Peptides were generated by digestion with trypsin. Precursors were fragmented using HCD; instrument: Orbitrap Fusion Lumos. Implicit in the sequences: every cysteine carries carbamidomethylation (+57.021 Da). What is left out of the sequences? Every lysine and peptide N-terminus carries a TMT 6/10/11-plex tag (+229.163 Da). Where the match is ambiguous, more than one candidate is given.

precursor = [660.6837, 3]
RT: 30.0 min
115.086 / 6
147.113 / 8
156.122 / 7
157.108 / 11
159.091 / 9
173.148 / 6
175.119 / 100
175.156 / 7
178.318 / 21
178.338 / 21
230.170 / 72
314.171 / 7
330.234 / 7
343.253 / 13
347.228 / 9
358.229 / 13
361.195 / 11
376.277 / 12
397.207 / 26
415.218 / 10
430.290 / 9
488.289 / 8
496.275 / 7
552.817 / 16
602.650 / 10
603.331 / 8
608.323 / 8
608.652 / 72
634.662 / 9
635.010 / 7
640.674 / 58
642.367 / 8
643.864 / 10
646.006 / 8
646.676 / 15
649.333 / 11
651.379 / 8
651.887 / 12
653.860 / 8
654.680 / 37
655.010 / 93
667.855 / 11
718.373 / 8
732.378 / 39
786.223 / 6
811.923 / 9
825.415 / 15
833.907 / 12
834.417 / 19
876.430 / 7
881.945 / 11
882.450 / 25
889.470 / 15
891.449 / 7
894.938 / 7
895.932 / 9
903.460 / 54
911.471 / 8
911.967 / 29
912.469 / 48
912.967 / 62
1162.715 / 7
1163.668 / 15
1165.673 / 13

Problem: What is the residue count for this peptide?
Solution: Length: 11 residues.

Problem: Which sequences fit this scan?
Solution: QMKEETEEWRR
ID confidence: 99%
Other candidates: none

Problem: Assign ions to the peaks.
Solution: 157.108: y1-H2O, 159.091: W immonium, 175.119: y1, 230.170: cleaved tag, 330.234: a1, 358.229: b1, 488.289: b4++, 552.817: b5++, 603.331: b6++, 654.680: precursor-H2O+++, 655.010: precursor-NH3+++, 667.855: b7++, 732.378: b8++, 825.415: b9++, 876.430: y6, 903.460: b10++